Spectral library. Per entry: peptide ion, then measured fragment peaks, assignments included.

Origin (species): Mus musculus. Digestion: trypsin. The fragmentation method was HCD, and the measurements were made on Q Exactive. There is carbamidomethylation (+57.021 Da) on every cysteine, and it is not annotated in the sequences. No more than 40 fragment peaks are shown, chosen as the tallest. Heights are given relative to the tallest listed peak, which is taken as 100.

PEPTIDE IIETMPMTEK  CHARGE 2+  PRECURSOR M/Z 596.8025
84.045 20 Imm-E-H2O
84.082 14 Imm-K-NH3
86.097 100 Imm-L/I
89.072 15
101.072 17
102.056 8 Imm-E
110.072 8
120.081 67
129.066 6
129.102 13 y1-H2O
130.086 10 y1-NH3
136.076 19
147.113 16 y1
173.129 6
199.180 52 a2
204.081 7
207.113 7
215.049 9
226.118 6
227.176 15 b2
232.075 26
304.130 7
372.224 19
377.203 7 y3
399.235 9
503.282 7
562.298 7
573.334 9
605.297 36 y5
686.379 13
691.340 10
733.364 12
750.386 7
760.360 10
778.369 14
799.464 10
837.386 11 y7
948.413 7 y8-H2O
962.536 15
966.427 25 y8
Posterior probability: 99%

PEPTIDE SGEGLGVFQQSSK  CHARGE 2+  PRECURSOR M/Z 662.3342
101.071 53 Imm-Q
102.055 11 Imm-E
110.072 11
129.103 31 y1-H2O
136.076 78
145.060 26 b2
147.113 10 y1
154.788 8
175.119 13
187.072 39
216.097 15
235.120 9
261.155 11
274.103 8 b3
313.114 13 b4-H2O
315.167 10
321.178 13 y3
331.127 18 b4
342.168 9
375.103 9
379.160 15
404.243 9
416.211 16
426.197 10 b5-H2O
427.421 9
431.227 8 y4-H2O
432.213 9 y4-NH3
449.236 10 y4
465.215 12
530.176 9
546.290 11
560.278 10
724.361 58 y6
732.346 27
771.649 9
813.406 39
845.430 43
880.448 100 y8
1050.558 13 y10
1061.397 10
Posterior probability: 99%

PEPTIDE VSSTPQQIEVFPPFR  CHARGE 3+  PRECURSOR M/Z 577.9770
120.081 48 Imm-F
136.076 10
143.082 6
159.113 7 a2
171.113 7
175.120 9 y1
183.149 39
211.144 10
226.119 22 internal PQ
258.650 21 y4 2+
267.112 6
300.654 8
335.194 6
353.218 7
354.178 26 internal PQQ
357.179 10 b4-H2O
419.241 25 y3
445.935 8
499.269 18 y4-NH3
516.293 100 y4
596.305 8 internal PQQIE
619.872 9
663.366 50 y5
668.405 76
670.380 54
671.374 18
711.336 7 b7-NH3
724.939 8
728.369 9
762.429 40 y6
861.464 6
870.492 8
871.493 10
882.534 10
891.472 62 y7
1004.558 19 y8
1005.575 8
1132.625 6 y9
1238.761 9
1570.859 6
Posterior probability: 99%